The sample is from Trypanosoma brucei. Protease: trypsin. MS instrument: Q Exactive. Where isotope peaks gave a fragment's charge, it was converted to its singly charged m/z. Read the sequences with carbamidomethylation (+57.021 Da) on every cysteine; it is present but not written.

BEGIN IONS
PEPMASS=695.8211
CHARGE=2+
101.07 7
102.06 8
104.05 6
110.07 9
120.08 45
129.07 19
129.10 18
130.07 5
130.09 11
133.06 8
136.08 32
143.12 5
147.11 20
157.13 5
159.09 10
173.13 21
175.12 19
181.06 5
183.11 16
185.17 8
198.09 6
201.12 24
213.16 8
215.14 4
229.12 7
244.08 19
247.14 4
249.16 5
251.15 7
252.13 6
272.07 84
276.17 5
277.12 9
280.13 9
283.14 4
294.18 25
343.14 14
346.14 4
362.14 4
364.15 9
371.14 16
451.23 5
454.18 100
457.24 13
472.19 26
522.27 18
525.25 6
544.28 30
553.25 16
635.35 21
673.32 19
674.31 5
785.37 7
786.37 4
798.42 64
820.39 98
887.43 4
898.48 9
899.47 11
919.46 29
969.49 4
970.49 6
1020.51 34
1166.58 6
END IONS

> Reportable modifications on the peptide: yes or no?
Yes. Modification entry: cyclisation to pyroglutamate on the N-terminus.

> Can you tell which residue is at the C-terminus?
Residue: lysine (K).

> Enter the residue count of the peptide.
Residues: 11.

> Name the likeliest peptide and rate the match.
[Gln->pyro-Glu]-QCVTVFESYFK
Estimated probability: 99%

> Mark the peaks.
imm(Q) = 101.07; imm(E) = 102.06; imm(F) = 120.08; y1-H2O = 129.10; y1-NH3 = 130.09; imm(Y) = 136.08; y1 = 147.11; int VT-CO = 173.13; int VT-H2O = 183.11; int VT = 201.12; a2 = 244.08; int VF = 247.14; b2 = 272.07; y2-H2O = 276.17; int FE = 277.12; y2 = 294.18; a3 = 343.14; int FES-H2O = 346.14; int FES = 364.15; b3 = 371.14; y7-H2O++ = 451.23; b4-H2O = 454.18; y3 = 457.24; b4 = 472.19; y4 = 544.28; b5-H2O = 553.25; y5 = 673.32; y6 = 820.39; y7 = 919.46; y8 = 1020.51

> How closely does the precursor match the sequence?
The m/z should be 695.8210 in theory, so the error is +0.1 ppm.